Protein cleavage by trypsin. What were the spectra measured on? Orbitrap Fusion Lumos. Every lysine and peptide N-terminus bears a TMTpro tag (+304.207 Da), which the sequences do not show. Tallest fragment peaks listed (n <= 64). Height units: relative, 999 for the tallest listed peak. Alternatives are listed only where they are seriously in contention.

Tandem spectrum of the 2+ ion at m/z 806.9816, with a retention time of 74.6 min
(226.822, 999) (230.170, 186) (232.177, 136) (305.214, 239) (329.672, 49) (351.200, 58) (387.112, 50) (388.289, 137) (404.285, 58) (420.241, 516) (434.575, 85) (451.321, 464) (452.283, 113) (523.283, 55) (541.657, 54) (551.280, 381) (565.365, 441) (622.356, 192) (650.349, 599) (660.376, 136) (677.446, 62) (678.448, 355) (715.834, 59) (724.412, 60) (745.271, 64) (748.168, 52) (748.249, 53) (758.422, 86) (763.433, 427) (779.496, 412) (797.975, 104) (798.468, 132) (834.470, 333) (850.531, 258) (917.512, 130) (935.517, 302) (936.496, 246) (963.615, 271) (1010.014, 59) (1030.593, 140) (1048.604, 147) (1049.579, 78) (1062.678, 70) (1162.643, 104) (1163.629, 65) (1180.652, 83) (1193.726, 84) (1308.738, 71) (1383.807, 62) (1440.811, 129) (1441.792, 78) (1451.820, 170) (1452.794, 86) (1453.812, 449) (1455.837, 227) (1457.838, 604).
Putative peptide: DMVLATLNK (almost certain)
Calculated mass: 1611.9515 Da | Intensity explained: 56% | Bonds covered: 8 of 8 | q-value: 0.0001 | Order not fixed by the main ion series: none
Peak assignments: 451.32: y1; 565.37: y2; 678.45: y3; 779.50: y4; 850.53: y5; 963.62: y6; 1062.68: y7; 1193.73: y8; 420.24: b1; 551.28: b2; 650.35: b3; 763.43: b4; 834.47: b5; 935.52: b6; 1048.60: b7; 1162.64: b8; 917.51: b6-H2O; 1030.59: b7-H2O; 523.28: a2; 622.36: a3; 797.98: parent-H2O^2+; 798.47: parent-NH3^2+; 305.21: tag ion